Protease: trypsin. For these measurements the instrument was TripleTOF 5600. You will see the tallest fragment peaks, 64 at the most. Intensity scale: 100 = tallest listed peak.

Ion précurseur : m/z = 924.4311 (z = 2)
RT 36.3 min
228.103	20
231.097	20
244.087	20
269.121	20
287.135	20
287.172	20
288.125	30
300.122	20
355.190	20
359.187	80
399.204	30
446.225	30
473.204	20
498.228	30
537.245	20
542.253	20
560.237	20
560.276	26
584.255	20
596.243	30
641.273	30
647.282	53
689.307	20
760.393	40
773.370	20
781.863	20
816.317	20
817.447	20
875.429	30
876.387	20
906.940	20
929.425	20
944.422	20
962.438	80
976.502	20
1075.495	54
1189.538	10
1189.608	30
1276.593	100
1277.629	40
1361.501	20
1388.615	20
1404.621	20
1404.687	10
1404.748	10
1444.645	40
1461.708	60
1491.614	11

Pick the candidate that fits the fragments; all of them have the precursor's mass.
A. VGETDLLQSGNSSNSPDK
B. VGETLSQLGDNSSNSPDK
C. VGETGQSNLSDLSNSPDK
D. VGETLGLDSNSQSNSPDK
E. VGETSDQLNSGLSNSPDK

(C)

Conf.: confident, 99%
Ion assignments:
* 231.097 = internal ET
* 287.135 = internal TGQ
* 359.187 = y3
* 446.225 = y4
* 473.204 = y9-NH3^2
* 542.253 = y5-H2O
* 560.276 = y5
* 760.393 = y7
* 773.370 = y15-NH3^2
* 781.863 = y15^2
* 944.422 = y9-H2O
* 962.438 = y9
* 1276.593 = y12
* 1404.687 = y13
* 1444.645 = y14-NH3
* 1461.708 = y14